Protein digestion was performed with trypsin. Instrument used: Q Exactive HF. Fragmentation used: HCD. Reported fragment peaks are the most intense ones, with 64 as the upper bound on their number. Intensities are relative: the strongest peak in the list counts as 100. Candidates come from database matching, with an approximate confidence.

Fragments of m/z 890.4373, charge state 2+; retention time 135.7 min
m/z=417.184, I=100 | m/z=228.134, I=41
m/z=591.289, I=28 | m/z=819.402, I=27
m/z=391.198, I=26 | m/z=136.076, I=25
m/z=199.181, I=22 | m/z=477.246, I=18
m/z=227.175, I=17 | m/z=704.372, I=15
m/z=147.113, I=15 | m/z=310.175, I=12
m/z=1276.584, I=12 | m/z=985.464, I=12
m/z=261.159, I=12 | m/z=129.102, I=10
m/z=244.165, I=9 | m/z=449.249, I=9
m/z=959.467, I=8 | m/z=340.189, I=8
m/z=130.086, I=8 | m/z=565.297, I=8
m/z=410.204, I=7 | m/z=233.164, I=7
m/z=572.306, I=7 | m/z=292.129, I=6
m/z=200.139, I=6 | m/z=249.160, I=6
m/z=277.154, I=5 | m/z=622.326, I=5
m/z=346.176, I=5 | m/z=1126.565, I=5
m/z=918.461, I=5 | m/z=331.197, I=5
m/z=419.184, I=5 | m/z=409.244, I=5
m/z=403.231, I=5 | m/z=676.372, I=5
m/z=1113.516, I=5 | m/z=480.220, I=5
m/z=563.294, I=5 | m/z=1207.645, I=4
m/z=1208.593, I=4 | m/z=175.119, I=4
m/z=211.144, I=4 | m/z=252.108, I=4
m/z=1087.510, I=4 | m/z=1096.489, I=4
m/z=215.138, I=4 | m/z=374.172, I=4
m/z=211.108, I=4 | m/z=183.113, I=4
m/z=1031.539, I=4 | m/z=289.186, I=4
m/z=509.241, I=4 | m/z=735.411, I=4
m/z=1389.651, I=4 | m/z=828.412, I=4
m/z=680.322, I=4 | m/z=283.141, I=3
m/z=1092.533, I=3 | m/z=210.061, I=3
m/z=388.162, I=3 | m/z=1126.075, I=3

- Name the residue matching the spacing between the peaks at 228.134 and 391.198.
  The separation is 163.064, consistent with tyrosine (Y) at residue mass 163.063.

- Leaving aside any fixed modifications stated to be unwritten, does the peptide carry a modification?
  Negative.

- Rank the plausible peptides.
  LNYLYQGTFDSFSPK
Conf.: confident, 99%

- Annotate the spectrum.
  147.113 y_1 +K
244.165 y_2 +P
331.197 y_3 +S
565.297 y_5 +SF
680.322 y_6 +D
985.464 y_9 +GTF
1113.516 y_10 +Q
1276.584 y_11 +Y
228.134 b_2 +LN
391.198 b_3 +Y
129.102 y_1-H2O
130.086 y_1-NH3
1096.489 y_10-NH3
211.108 b_2-NH3
374.172 b_3-NH3
200.139 a_2
136.076 imm(Y)
Another precursor seems to contribute: LLATQAHLGSTNLNFQMQQYVYK (3+), giving b_2 227.175, y_2 310.175, y_3 409.244, y_4 572.306, b_7 735.411, y_7 959.467, b_12 1207.645